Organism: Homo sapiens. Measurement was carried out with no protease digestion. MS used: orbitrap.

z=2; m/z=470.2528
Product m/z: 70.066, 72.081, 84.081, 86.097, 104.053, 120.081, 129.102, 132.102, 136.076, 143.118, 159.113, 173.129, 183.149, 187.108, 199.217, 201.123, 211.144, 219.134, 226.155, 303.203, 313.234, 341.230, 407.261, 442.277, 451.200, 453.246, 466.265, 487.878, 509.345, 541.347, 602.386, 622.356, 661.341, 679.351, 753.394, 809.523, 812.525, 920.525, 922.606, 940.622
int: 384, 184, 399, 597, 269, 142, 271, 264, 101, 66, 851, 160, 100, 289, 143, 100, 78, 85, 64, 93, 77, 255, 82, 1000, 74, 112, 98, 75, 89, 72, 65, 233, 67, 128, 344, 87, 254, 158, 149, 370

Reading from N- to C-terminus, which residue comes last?
Lysine, K.

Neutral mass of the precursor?
Subtract 1.00728 from the m/z and multiply the result by 2: 938.491 Da.

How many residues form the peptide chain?
9 residues in total.

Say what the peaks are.
| m/z | ion |
|---|---|
| 72.081 | imm(V) |
| 84.081 | imm(K-NH3) |
| 104.053 | imm(M) |
| 129.102 | y1-H2O |
| 136.076 | imm(Y) |
| 159.113 | a2 |
| 187.108 | b2 |
| 303.203 | y3 |
| 451.200 | MGVY internal |
| 466.265 | y4 |
| 622.356 | y6 |
| 753.394 | y7 |

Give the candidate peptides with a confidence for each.
* SVMGVYVGK (near certain)
Probable second peptide in the scan: KPLGIKTAL [z=2] - y1 132.102, b2 226.155, b5 509.345, y6 602.386, b8 809.523, y8 812.525